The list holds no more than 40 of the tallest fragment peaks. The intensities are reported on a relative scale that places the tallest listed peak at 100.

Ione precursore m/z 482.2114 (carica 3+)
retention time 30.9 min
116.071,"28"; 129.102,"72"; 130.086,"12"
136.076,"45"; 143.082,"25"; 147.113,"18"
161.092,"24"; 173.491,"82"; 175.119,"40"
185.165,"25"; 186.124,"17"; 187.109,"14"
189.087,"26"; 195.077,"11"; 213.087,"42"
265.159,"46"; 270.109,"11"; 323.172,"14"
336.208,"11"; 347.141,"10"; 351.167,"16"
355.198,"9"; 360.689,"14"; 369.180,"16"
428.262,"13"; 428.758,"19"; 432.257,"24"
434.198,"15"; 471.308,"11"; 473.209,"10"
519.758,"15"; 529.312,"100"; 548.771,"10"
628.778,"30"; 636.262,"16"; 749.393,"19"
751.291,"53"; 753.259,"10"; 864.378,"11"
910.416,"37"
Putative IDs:
  STC(cm)GKC(cm)GYPAK(cm)R: favoured, 75%
Assigned peaks:
116.071,"28" ?; 129.102,"72" ?; 130.086,"12" ?
136.076,"45" Imm-Y; 143.082,"25" ?; 147.113,"18" ?
161.092,"24" a2; 173.491,"82" ?; 175.119,"40" y1
185.165,"25" ?; 186.124,"17" internal GK; 187.109,"14" ?
189.087,"26" b2; 195.077,"11" ?; 213.087,"42" ?
265.159,"46" y4^2; 270.109,"11" ?; 323.172,"14" ?
336.208,"11" ?; 347.141,"10" internal C(cm)GK; 351.167,"16" ?
355.198,"9" internal PAK(cm); 360.689,"14" ?; 369.180,"16" ?
428.262,"13" ?; 428.758,"19" ?; 432.257,"24" y3
434.198,"15" ?; 471.308,"11" ?; 473.209,"10" ?
519.758,"15" y8^2; 529.312,"100" y4; 548.771,"10" ?
628.778,"30" y10^2; 636.262,"16" ?; 749.393,"19" y6
751.291,"53" ?; 753.259,"10" b7; 864.378,"11" ?
910.416,"37" y7

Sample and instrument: Sample organism: Homo sapiens. Sample details: material: immortalized podocytes, streptavidin pulldown; treatment: BioID bait Rac1; genotype: nucleotide-free mutant. Digestion of the proteins employed trypsin. Measured on Orbitrap Fusion.